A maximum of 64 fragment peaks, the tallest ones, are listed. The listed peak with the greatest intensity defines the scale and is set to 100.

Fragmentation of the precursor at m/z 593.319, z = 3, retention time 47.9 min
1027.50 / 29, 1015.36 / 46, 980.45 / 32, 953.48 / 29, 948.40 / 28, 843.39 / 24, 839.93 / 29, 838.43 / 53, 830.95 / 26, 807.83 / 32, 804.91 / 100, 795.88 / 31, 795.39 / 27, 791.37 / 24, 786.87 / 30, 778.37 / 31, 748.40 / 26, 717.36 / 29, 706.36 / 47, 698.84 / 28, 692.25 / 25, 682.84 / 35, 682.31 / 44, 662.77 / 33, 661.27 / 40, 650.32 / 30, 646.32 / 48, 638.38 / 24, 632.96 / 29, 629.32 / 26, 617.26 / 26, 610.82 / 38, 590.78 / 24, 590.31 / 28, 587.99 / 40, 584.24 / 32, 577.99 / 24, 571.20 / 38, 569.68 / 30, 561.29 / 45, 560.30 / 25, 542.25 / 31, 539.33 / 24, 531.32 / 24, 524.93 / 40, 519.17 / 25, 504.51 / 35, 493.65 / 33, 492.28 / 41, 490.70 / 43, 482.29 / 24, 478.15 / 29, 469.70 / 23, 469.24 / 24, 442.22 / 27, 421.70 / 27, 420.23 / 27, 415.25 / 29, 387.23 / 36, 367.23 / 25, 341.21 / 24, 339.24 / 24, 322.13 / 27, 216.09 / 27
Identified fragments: no assignments
Proposed sequence: no peptide assigned
Precursor neutral mass: 1776.935 Da

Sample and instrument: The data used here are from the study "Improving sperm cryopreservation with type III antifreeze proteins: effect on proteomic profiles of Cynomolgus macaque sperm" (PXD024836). Conditions of this sample: organism: Macaca fascicularis; material: sperm. The protease used was trypsin. MS instrument: timsTOF Pro.